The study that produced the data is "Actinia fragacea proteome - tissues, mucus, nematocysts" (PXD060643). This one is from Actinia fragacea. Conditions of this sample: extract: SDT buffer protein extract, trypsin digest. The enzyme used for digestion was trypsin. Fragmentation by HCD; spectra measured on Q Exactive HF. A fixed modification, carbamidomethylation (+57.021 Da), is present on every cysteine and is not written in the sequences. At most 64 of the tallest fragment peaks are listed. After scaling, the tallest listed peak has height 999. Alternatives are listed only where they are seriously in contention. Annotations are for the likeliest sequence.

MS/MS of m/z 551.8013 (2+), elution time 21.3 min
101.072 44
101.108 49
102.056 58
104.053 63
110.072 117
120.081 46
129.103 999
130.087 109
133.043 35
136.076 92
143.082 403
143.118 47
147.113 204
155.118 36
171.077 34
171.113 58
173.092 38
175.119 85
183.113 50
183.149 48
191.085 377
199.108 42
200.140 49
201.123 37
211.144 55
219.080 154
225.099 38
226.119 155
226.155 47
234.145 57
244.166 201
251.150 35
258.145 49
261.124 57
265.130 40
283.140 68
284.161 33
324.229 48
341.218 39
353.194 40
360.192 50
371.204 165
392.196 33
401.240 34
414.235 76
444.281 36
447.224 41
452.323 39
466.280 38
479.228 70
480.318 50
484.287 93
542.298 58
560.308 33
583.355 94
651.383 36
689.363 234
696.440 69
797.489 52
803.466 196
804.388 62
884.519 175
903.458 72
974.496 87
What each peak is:
| m/z | ion |
|---|---|
| 147.113 | y1 +K |
| 392.196 | y3 +NM |
| 479.228 | y4 +S |
| 689.363 | y6 +PL |
| 804.388 | y7 +D |
| 903.458 | y8 +V |
| 974.496 | y9 +A |
| 200.140 | b2 +KA |
| 414.235 | b4 +VD |
| 129.103 | y1-H2O |
| 130.087 | y1-NH3 |
| 261.124 | y2-NH3 |
| 183.113 | b2-NH3 |
| 101.108 | a1 |
| 104.053 | imm M |
Best hit: KAVDPLSNMK [0.98]
Residues whose order the peaks leave open: P5-L6, N8-M9
Apparently also in the isolation window: SMSTLVIHSK (2+, m/z 551.80): b2 219.080, y2 234.145, y3 371.204, y4 484.287, y5 583.355, y6 696.440, y7 797.489, y8 884.519